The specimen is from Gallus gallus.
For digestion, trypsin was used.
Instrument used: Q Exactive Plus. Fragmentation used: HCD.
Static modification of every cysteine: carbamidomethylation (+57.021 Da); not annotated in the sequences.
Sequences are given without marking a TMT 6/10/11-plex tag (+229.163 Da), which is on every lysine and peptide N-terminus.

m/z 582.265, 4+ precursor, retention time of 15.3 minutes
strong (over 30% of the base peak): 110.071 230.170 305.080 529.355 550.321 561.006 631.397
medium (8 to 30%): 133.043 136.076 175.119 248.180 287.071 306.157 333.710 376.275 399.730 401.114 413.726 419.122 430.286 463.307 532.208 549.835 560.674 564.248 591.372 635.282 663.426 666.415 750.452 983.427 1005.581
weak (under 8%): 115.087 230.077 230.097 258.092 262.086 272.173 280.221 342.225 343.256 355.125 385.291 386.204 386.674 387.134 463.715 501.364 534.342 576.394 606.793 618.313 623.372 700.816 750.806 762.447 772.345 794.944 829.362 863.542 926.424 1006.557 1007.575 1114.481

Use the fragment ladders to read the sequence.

With m/z 582.265 and charge 4+, the precursor has a neutral mass of 2325.031 Da.

The y-ion series, read from the C-terminus, with a start of 19.018 (water plus a proton):
y1 175.119: +156.101 = R
y2 306.157: +131.038 = M
y4 564.248: +258.091 = maybe E + E
y5 635.282: +71.034 = A
y6 772.345: +137.063 = H
y7 829.362: +57.017 = G
y8 926.424: +97.062 = P
y9 983.427: +57.003 = G
y10 1114.481: +131.054 = M
Last y -> MH+ (whole peptide): 1211.56 = a stretch of undetermined residues

b ladder, starting at 1.007 for a proton, read from the N-terminus:
b1 343.256: +342.249 = L/I with the terminal +229.16
b2 430.286: +87.030 = S
b3 529.355: +99.069 = V
b4 666.415: +137.060 = H

From b 666.415, y 1114.481 and the neutral mass: 546.15 = a stretch of undetermined residues

What the steps support is LSVH[546.15]MGPGHA[258.091]MR; they leave the rest open. Leu and Ile weigh the same, so both are written L.

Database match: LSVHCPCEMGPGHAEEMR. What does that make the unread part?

546.15: C[+57.0215]PC[+57.0215]E, 546.157 by calculation
258.091: EE, 258.085 by calculation
The peptide's calculated mass is 2325.033 Da.

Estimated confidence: 99%
Ions assigned: Imm-H (110.07), Imm-C(cam) (133.04), y1+ (175.12), cleaved tag (230.17), y2+ (306.16), b4++ (333.71), b1+ (343.26), y6++ (386.67), internal PCE (387.13), b5++ (413.73), b2+ (430.29), y8++ (463.72), a3+ (501.36), b3+ (529.36), y4+ (564.25), b8++ (606.79), y5+ (635.28), b4+ (666.42), b10++ (700.82), y13++ (750.81), y6+ (772.35), y7+ (829.36), y8+ (926.42), y9+ (983.43), y10+ (1114.48)